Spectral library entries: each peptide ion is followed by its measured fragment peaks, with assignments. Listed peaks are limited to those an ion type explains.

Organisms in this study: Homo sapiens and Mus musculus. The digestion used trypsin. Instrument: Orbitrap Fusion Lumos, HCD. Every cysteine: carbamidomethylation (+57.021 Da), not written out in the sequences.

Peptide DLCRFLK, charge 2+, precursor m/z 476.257
147.113 / 558 y1
201.123 / 1000 a2
229.118 / 107 b2
260.197 / 148 y2
362.203 / 138 y5^2
418.745 / 567 y6^2
467.745 / 102 prec-17^2
545.250 / 303 b4
563.367 / 134 y4
577.294 / 71 int. LCRF
664.324 / 158 a5
692.318 / 639 b5
706.371 / 203 y5-17
723.397 / 979 y5
777.407 / 501 a6
805.402 / 788 b6
Conf.: 99%